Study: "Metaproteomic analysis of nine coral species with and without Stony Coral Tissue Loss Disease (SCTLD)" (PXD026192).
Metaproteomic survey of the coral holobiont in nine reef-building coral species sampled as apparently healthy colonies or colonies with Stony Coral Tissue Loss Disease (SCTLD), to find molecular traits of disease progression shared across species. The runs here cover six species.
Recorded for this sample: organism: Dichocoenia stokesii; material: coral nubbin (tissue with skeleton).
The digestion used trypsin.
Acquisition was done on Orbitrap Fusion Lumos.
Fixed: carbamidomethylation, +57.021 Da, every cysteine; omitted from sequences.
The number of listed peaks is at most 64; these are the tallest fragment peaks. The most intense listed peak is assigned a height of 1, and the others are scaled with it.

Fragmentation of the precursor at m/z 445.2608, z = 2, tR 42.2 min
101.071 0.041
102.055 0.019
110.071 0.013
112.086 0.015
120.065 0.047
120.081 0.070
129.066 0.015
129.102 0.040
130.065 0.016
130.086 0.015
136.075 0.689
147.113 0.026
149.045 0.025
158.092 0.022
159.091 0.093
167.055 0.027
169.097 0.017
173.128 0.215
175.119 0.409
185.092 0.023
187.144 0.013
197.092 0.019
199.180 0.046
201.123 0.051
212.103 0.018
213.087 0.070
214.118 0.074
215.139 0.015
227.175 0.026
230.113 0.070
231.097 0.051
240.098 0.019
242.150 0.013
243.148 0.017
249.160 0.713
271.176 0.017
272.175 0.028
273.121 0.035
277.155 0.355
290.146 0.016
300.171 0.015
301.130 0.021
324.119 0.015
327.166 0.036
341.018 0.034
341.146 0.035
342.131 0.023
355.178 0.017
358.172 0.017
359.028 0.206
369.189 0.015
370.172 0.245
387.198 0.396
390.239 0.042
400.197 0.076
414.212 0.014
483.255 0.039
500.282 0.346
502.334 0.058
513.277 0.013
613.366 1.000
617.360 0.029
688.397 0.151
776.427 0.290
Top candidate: IYLLPDR
Confidence: 0.25
Other candidates: LYLLPDR [0.25]; LYILPDR [0.25]; IYILPDR [0.25]
Fragment assignments under the best match: R-NH3 immonium (112.09), Y immonium (136.08), y1-NH3 (158.09), y1 (175.12), int PD-CO (185.09), int LL-CO (199.18), int PD (213.09), int LL (227.18), a2 (249.16), y2-NH3 (273.12), b2 (277.16), y2 (290.15), y3-H2O (369.19), y3-NH3 (370.17), y3 (387.20), b3 (390.24), y4-NH3 (483.26), y4 (500.28), y5 (613.37), y6 (776.43)